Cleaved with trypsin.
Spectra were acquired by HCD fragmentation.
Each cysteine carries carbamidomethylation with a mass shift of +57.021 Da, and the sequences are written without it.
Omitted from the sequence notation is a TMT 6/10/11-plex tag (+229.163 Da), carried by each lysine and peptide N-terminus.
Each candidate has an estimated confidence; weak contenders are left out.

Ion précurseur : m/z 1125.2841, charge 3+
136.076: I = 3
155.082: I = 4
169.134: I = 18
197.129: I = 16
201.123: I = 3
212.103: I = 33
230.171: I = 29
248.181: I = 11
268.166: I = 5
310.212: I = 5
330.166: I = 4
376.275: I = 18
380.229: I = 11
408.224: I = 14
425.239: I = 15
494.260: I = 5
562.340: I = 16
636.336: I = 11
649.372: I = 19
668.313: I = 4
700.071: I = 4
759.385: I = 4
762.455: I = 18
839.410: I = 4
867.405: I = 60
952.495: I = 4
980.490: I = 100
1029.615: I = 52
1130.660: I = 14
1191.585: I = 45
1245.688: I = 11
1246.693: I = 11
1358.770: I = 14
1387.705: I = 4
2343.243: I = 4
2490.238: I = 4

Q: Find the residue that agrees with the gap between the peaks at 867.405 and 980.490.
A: Spacing 113.085 -> leucine or isoleucine (L/I), residue mass 113.084.

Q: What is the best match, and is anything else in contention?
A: FMCAQLPNPVLDSISIIDTPGILSGEK (secure)

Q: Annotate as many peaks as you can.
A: int. PG = 155.082; int. PV-28 = 169.134; int. PV = 197.129; int. SI = 201.123; int. PN = 212.103; intact tag = 230.171; int. PGI = 268.166; int. PVL = 310.212; int. IDT = 330.166; y1 = 376.275; int. PNPV = 408.224; int. PVLD = 425.239; y3 = 562.340; int. PNPVLD = 636.336; y4 = 649.372; b3 = 668.313; y5 = 762.455; a5 = 839.410; b5 = 867.405; a6 = 952.495; b6 = 980.490; y8 = 1029.615; y9 = 1130.660; b8 = 1191.585; y10 = 1245.688; y10 M+1 = 1246.693; y11 = 1358.770; b10 = 1387.705

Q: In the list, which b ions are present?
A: b3, b5, b6, b8 and b10.

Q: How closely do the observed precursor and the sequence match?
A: The theoretical value, m/z 1125.2766, yields a relative error of +6.7 ppm.